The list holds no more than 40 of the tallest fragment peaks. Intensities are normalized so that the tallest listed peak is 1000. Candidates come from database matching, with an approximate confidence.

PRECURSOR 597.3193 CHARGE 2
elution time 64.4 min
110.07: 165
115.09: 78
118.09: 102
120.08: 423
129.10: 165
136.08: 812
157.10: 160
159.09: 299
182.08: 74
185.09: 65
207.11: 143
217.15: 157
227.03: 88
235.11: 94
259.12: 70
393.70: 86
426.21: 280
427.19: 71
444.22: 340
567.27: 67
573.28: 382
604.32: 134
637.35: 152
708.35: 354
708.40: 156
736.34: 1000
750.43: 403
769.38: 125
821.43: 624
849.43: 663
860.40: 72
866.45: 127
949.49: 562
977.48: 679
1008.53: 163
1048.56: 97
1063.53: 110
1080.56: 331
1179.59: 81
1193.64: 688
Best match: RPGDFYLQVV
P(correct): 0.99
Lower-ranked matches: none
Modified residues: none | Calculated mass: 1192.6241 Da | Matched intensity: 57% | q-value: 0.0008 | Protein: Rho guanine nucleotide exchange factor 40 (ARHGEF40, Q8TER5)
Peaks accounted for:
118.09 → y1
120.08 → F immonium
136.08 → Y immonium
217.15 → y2
426.21 → b4
573.28 → b5
708.35 → a6
736.34 → b6
821.43 → a7
849.43 → b7
949.49 → a8
977.48 → b8

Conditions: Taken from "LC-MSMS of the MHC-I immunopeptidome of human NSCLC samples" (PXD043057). The sample was prepared from Homo sapiens. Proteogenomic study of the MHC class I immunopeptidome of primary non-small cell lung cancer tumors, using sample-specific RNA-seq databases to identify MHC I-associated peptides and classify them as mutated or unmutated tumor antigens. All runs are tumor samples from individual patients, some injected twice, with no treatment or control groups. The spectra come from peptides that were not subjected to protease digestion. For these measurements the instrument was orbitrap.